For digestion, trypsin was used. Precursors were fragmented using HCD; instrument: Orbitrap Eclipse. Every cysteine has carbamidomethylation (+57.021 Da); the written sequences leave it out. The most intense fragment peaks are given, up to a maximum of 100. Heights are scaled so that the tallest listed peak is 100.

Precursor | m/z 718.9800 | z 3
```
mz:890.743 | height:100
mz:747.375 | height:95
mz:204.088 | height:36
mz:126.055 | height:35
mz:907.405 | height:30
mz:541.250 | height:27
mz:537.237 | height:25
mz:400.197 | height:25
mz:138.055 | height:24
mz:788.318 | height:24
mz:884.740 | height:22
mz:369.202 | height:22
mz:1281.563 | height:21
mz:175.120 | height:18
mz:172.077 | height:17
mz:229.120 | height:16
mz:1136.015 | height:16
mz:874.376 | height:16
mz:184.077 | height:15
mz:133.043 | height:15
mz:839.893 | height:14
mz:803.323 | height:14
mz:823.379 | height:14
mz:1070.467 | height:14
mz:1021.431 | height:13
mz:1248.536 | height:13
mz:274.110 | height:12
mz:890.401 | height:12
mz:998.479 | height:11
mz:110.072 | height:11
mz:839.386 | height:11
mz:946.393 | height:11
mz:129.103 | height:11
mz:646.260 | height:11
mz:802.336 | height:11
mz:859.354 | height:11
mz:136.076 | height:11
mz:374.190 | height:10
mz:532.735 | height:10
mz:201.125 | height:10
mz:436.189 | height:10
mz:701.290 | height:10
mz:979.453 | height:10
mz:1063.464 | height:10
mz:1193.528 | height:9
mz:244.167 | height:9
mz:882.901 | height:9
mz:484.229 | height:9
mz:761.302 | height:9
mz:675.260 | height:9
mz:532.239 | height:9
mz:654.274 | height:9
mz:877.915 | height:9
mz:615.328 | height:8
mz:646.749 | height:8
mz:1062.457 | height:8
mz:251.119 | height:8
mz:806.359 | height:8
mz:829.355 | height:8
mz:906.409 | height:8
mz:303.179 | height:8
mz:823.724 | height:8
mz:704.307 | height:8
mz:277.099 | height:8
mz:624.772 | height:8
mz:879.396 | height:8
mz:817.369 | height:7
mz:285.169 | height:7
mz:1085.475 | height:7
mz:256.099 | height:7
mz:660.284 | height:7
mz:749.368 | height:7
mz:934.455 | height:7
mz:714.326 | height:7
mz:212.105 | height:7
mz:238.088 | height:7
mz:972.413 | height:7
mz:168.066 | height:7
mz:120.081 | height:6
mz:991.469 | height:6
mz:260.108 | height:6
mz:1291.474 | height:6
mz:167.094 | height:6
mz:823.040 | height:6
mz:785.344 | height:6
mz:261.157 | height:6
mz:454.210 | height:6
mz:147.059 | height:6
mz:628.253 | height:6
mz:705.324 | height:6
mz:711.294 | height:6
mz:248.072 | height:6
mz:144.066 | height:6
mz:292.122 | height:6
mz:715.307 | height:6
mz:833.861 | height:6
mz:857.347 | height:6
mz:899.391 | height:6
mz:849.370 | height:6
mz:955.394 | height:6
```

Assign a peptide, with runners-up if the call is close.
{"IDENNKCPNYCPITCEK": 0.99}

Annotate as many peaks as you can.
747.375 → y(6)
907.405 → y(7)
537.237 → y(4)
1281.563 → y(10)
229.120 → b(2)
874.376 → b(7)
133.043 → C(cam) immonium
1070.467 → y(8)
1021.431 → y(16)^2
1248.536 → b(10)
129.103 → y(1)-H2O
136.076 → Y immonium
374.190 → y(6)^2
201.125 → a(2)
436.189 → y(3)
624.772 → b(10)^2
1085.475 → b(9)
785.344 → y(12)^2
454.210 → y(7)^2
833.861 → y(13)-NH3^2
857.347 → b(7)-NH3
899.391 → y(14)^2
955.394 → y(15)-NH3^2

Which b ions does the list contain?
b2, b7, b9 and b10.

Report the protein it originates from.
Uncharacterized protein (A0A0K2TCM7), residues 121 to 137 (not unique: other genes encoding it, 2).

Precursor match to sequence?
Calculated m/z: 718.9799; error: +0.1 ppm.